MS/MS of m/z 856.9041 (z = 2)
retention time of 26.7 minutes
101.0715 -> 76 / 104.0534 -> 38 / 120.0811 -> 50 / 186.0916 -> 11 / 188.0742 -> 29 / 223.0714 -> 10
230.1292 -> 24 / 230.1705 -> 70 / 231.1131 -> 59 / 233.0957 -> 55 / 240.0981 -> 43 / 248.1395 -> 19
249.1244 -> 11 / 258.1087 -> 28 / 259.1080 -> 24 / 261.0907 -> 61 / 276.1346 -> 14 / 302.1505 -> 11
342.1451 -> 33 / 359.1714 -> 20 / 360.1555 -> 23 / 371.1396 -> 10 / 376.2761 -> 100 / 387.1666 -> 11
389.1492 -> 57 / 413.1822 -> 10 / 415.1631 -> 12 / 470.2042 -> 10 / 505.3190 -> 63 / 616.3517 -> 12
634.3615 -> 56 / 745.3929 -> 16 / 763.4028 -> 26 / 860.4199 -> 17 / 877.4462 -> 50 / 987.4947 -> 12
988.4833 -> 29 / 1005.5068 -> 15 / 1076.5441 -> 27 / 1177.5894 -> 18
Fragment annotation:
376.2761,y1 +K[TMT6plex]
505.3190,y2 +E
634.3615,y3 +E
763.4028,y4 +E
877.4462,y5 +N
1005.5068,y6 +Q
1076.5441,y7 +A
1177.5894,y8 +T
261.0907,b2 +ME
389.1492,b3 +Q
616.3517,y3-18
745.3929,y4-18
860.4199,y5-17
987.4947,y6-18
988.4833,y6-17
371.1396,b3-18
233.0957,a2
231.1131,internal FT-18
240.0981,internal EQ-18
248.1395,internal QF-28
249.1244,internal FT
258.1087,internal EQ
276.1346,internal QF
101.0715,imm Q
104.0534,imm M
120.0811,imm F
230.1705,cleaved tag
Ranked matches:
  MEQFTAQNEEEK[TMT6plex] 0.99
PTMs: a TMT 6/10/11-plex tag on K12; Formula: C69[13C]4H114N17[15N]O27S; Monoisotopic mass: 1711.7926 Da; Error: +0.6 ppm; Protein: Synaptopodin-2 (Synpo2, Q91YE8); Stretches of unproven order: M1-E2

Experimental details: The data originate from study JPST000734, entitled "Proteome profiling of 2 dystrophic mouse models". The analysed material came from Mus musculus. Enzyme used for proteolysis: trypsin. Instrument: Q Exactive (fragmentation by HCD).